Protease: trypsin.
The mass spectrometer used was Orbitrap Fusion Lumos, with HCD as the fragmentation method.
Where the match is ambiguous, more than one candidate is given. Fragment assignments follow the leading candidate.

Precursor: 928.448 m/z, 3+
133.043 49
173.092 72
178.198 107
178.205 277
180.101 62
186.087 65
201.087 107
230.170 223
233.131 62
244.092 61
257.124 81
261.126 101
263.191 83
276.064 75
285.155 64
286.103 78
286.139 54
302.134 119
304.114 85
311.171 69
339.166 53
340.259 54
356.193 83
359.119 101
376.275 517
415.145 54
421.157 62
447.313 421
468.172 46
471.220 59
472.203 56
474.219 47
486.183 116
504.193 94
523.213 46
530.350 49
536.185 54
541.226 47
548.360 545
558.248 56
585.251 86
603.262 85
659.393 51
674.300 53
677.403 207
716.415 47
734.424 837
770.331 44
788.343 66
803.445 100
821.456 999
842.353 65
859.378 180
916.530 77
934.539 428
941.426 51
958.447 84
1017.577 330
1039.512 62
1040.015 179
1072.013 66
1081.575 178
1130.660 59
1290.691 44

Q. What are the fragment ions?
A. 376.28 (y1), 447.31 (y2), 548.36 (y3), 677.40 (y4), 734.42 (y5), 821.46 (y6), 934.54 (y7), 1081.58 (y8), 201.09 (b2), 302.13 (b3), 504.19 (b5), 603.26 (b6), 674.30 (b7), 788.34 (b8), 859.38 (b9), 958.45 (b10), 530.35 (y3-H2O), 659.39 (y4-H2O), 716.42 (y5-H2O), 803.45 (y6-H2O), 916.53 (y7-H2O), 1017.58 (y8-CH4SO), 1130.66 (y9-CH4SO), 1290.69 (y10-CH4SO), 486.18 (b5-H2O), 585.25 (b6-H2O), 770.33 (b8-H2O), 842.35 (b9-NH3), 941.43 (b10-NH3), 173.09 (a2), 186.09 (int AN), 233.13 (int IM[+15.9949]-CO), 244.09 (int DGA), 257.12 (int ANA), 261.13 (int IM[+15.9949]), 276.06 (int DC[+57.0215]), 285.16 (int VAN), 286.10 (int TSD-H2O), 286.14 (int DVA), 304.11 (int TSD), 356.19 (int VANA), 359.12 (int DGAD), 421.16 (int C[+57.0215]IM[+15.9949]), 536.19 (int DC[+57.0215]IM[+15.9949]), 133.04 (Imm-C(cam)), 230.17 (intact tag)

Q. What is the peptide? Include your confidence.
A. {"AETSDVANAVLDGADC[+57.0215]IM[+15.9949]LSGETAK[+229.1629]": 0.99}

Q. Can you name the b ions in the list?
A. b2, b3, b5, b6, b7, b8, b9 and b10.